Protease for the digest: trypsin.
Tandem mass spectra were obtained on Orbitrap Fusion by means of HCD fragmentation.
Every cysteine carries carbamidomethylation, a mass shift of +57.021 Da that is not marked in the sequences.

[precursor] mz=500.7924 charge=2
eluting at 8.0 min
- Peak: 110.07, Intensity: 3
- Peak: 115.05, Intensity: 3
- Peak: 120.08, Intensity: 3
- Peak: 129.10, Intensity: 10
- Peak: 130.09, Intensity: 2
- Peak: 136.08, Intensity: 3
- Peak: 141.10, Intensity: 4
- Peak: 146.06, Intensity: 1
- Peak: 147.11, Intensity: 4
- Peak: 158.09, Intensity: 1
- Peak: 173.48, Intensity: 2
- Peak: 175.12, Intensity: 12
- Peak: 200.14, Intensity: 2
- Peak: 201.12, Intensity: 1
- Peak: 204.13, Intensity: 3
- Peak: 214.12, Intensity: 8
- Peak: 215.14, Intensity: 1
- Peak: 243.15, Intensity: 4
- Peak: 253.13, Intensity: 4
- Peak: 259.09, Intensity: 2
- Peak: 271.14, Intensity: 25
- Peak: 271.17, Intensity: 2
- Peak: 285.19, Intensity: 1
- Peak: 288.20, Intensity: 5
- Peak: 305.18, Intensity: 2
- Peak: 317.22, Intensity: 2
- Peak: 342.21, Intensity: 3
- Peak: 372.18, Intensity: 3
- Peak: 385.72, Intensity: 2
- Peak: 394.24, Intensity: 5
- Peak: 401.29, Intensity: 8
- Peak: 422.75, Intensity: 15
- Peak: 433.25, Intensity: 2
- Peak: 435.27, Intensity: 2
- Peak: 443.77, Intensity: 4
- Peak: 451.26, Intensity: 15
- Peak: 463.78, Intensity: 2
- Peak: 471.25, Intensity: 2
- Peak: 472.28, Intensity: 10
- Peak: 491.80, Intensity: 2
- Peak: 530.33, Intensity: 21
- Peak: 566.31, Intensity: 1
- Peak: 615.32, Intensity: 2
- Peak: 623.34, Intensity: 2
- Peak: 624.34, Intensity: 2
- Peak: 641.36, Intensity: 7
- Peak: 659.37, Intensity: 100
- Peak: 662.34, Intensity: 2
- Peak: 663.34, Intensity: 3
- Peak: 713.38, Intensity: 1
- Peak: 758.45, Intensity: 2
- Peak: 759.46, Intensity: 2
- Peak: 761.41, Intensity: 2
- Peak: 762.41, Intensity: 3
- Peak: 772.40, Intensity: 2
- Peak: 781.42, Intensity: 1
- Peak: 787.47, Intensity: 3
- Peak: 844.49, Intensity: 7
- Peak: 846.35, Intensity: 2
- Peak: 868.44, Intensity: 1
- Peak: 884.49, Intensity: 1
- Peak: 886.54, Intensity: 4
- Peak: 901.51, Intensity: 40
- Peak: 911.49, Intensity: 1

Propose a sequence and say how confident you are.
  VK(gg)EELLR	99%

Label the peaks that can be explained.
y_1+ 175.12, y_2+ 288.20, y_3+ 401.29, y_4+ 530.33, y_5+ 659.37, y_6+ 901.51, y_6++ 451.26, b_2+ 342.21, b_3+ 471.25, b_5+ 713.38, y_1-NH3+ 158.09, y_2-NH3+ 271.17, y_5-H2O+ 641.36, y_6-NH3+ 884.49, int EE 259.09

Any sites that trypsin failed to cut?
Missed sites: 0.